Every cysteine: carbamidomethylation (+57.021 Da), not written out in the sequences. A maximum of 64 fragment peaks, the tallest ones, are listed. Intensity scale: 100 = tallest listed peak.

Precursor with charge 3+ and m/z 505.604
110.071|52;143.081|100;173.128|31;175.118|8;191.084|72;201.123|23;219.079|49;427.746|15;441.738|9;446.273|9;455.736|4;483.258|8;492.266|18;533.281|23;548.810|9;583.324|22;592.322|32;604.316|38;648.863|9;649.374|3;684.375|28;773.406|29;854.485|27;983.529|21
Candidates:
- SMLSLEGLTHAISR, 99%
Bonds covered: 9 of 13
From protein: Uncharacterized protein (PP_5451, A0A140FW01)
Taxon: Pseudomonas putida
Order not fixed by the main ion series: S1-M2, G7-L8, A11-S13
Interpreted peaks:
110.071|52 immonium H;143.081|100 unassigned;173.128|31 internal LS-CO;175.118|8 y1;191.084|72 a2;201.123|23 internal LS;219.079|49 b2;427.746|15 y8²⁺;441.738|9 unassigned;446.273|9 y4;455.736|4 unassigned;483.258|8 y9-H2O²⁺;492.266|18 y9²⁺;533.281|23 unassigned;548.810|9 y10²⁺;583.324|22 y5;592.322|32 y11²⁺;604.316|38 unassigned;648.863|9 y12²⁺;649.374|3 unassigned;684.375|28 y6;773.406|29 unassigned;854.485|27 y8;983.529|21 y9

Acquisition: Sample species: Pseudomonas putida KT2440. Sample details: strain: PaW85 (KT2440 isogenic); material: whole cells; genotype: wild type; medium: M9 glucose + casamino acids; time: mid-log phase. Digestion of the proteins employed trypsin. These spectra were measured on LTQ Orbitrap XL.